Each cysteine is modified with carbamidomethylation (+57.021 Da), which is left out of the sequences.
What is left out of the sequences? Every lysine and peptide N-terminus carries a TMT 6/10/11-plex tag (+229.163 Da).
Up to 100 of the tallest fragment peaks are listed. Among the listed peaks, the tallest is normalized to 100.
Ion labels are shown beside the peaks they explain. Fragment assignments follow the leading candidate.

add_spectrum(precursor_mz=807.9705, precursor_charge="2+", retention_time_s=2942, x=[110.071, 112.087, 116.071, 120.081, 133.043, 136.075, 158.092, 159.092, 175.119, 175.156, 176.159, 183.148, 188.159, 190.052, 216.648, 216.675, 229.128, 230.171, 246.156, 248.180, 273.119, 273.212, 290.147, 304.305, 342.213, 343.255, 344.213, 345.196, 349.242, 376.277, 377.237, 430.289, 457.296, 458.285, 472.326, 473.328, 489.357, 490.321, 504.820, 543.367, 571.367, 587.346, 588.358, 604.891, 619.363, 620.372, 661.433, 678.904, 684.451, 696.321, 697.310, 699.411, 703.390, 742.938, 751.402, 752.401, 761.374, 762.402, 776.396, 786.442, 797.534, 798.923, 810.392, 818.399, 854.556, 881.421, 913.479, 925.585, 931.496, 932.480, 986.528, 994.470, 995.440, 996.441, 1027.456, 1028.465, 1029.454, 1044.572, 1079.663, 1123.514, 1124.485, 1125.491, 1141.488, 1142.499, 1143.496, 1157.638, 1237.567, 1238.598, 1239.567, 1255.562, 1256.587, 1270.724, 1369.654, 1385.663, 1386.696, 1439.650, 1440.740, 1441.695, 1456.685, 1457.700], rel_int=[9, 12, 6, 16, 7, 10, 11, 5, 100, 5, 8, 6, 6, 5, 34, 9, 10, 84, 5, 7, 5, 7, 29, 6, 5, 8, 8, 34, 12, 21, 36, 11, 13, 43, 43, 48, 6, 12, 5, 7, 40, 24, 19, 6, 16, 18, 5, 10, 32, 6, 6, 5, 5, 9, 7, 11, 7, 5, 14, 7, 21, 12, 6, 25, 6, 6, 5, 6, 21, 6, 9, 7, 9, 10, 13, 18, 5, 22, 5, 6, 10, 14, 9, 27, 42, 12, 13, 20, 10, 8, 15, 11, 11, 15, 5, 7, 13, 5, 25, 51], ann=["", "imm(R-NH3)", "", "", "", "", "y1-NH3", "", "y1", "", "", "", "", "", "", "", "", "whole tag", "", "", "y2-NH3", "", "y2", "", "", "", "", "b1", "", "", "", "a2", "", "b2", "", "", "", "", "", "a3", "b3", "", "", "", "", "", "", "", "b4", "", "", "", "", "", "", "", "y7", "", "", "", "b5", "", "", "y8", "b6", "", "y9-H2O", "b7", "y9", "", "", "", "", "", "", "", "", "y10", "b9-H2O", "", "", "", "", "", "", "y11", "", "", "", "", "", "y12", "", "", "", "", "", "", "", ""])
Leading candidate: DLILLGATAVEDR
Conf.: 99%
Monoisotopic mass: 1613.9191 Da
Mass error: +4.5 ppm
Share of listed intensity explained: 37%
Cleavages seen: 9 of 12
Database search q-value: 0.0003
Precursor neutral mass: 1613.926 Da
Order taken from the database: T8-E11

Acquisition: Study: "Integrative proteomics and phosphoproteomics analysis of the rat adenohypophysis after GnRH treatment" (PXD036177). The sample material stems from Rattus norvegicus. Recorded for this sample: material: adenohypophysis; multiplexed conditions: negative control and GnRH (gonadorelin) treated. Protease for the digest: trypsin. Fragmentation was carried out by HCD, with Q Exactive HF as the instrument.